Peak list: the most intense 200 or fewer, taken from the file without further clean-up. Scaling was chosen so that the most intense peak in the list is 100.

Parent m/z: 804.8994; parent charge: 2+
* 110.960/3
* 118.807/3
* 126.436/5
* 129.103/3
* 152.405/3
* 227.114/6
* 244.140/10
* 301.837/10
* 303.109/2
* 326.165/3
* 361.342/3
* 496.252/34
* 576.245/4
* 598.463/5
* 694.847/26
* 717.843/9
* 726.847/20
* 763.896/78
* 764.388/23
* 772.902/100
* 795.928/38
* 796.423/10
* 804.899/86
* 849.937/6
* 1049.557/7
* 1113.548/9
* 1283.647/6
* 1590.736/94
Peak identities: 227.114 b2-NH3, 244.140 b2, 496.252 y4, 717.843 b13++, 772.902 precursor-CH4SO++, 804.899 precursor++, 1113.548 b10
Peptide call: SRPVSAM(ox)RPDGTYR
P(correct): 60%

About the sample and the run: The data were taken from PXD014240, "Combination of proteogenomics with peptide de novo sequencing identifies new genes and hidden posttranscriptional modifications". The biological material was derived from Sordaria macrospora. The sample: strain: R19027 (wild type); genotype: wild type; genome: PRJNA391581; material: mycelium; time: 7 days; medium: BMM liquid medium; method: trypsin digestion, pH 8. Enzyme used for proteolysis: trypsin.